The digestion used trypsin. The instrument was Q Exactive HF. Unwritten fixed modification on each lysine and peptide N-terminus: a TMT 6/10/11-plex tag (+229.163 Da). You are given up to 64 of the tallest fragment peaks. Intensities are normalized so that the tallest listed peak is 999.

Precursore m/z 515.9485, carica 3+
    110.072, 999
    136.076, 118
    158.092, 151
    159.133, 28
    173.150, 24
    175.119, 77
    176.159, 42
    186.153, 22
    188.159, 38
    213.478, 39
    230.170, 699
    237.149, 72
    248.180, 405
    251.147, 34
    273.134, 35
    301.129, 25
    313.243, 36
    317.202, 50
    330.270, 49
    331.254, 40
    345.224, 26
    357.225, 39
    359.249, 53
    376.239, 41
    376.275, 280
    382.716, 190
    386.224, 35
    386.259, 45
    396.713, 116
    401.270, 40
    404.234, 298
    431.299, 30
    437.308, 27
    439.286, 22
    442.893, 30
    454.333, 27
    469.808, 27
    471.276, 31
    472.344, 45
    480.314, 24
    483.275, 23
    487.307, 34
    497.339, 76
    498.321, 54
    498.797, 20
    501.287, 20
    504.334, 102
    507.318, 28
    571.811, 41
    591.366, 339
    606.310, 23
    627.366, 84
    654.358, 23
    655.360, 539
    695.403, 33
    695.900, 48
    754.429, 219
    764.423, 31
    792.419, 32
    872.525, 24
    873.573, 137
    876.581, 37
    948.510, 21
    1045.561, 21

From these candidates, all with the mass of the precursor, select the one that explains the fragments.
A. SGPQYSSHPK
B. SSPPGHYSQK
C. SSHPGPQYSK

B; SSPPGHYSQK. Matching the b and y ions to the spectrum gives 3 for A, 13 for B and 7 for C.

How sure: 99%
Peak assignments:
110.072	Imm-H
136.076	Imm-Y
230.170	tag ion
273.134	int(HY-CO)
301.129	int(HY)
317.202	b1
359.249	y1-NH3
376.239	a2
376.275	y1
386.224	b2-H2O
396.713	b6++
404.234	b2
483.275	b3-H2O
487.307	y2-NH3
501.287	b3
504.334	y2
571.811	y8++
591.366	y3
627.366	a5
655.360	b5
754.429	y4
764.423	a6
792.419	b6
948.510	y6
1045.561	y7